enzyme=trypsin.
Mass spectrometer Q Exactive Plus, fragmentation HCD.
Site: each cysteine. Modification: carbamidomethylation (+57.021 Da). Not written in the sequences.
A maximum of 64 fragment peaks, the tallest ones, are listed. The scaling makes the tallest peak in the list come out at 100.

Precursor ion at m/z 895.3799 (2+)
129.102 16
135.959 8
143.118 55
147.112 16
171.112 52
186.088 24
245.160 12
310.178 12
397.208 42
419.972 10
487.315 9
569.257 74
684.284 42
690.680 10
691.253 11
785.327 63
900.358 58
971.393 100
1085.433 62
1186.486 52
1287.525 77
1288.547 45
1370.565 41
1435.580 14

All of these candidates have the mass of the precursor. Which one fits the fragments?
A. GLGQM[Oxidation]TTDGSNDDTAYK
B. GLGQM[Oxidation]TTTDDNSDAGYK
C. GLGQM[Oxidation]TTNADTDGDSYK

Candidate C, GLGQM[Oxidation]TTNADTDGDSYK.

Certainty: near certain
Ion assignments: 129.102 y1-H2O+, 143.118 a2+, 147.112 y1+, 171.112 b2+, 186.088 internal-GQ, 310.178 y2+, 397.208 y3+, 569.257 y5+, 684.284 y6+, 785.327 y7+, 900.358 y8+, 971.393 y9+, 1085.433 y10+, 1186.486 y11+, 1287.525 y12+, 1370.565 y13-CH4SO+